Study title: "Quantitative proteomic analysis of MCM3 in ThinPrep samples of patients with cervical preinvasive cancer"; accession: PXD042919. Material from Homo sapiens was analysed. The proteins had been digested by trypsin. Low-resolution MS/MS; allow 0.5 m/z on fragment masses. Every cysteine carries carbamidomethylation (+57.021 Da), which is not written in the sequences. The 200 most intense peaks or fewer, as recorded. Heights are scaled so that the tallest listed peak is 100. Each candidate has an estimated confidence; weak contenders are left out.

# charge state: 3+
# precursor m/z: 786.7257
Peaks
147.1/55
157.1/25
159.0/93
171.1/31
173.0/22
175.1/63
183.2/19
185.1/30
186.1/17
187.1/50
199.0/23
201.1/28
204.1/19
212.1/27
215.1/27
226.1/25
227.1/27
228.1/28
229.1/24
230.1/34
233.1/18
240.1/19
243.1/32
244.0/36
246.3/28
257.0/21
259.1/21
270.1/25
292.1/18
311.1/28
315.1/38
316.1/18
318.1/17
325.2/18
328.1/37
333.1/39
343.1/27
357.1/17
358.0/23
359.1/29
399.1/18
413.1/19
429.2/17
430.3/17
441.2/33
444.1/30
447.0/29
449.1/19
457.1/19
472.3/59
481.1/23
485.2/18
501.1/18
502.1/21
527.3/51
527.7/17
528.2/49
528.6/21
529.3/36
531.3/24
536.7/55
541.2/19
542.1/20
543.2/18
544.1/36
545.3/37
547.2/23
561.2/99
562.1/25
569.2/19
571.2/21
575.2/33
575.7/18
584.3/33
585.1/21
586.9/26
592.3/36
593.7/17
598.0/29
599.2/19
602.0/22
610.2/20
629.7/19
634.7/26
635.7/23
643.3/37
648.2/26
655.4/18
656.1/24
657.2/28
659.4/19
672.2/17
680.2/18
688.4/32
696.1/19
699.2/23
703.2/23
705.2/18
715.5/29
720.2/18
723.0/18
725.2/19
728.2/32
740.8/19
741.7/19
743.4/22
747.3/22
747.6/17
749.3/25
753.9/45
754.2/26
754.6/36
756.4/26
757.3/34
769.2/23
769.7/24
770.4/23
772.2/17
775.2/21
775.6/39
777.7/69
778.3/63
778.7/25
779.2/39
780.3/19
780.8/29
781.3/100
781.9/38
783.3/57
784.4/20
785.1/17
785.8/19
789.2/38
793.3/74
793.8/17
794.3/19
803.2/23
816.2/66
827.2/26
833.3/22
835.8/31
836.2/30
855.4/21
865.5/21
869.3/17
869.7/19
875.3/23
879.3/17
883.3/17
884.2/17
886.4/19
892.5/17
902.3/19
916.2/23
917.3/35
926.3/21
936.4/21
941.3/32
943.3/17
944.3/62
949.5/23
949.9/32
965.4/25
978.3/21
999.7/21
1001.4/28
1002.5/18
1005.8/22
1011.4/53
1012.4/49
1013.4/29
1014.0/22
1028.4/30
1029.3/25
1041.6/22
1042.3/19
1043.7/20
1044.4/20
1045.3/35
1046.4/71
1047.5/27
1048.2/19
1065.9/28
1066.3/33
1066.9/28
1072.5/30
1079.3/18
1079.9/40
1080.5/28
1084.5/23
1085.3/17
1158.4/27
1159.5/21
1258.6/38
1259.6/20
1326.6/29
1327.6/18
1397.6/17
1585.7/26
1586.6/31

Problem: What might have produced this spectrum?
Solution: QRLECEKQQIQNDLNQWK
Assignment confidence: almost certain, 99%

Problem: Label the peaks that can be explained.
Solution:
y1+ +K	147.1
y2+ +W	333.1
y4+ +NQ	575.2
y5+ +L	688.4
y7+ +ND	917.3
y8+ +Q	1045.3
y9+ +I	1158.4
b4+	527.3
b6+ +CE	816.2
b7+ +K	944.3
b8+ +Q	1072.5
b8++	536.7
b12++	778.3
b13++ +D	835.8
b14++ +L	892.5
b15++ +N	949.9
y2-H2O+	315.1
imm(W)	159.0
y9+ isotope	1159.5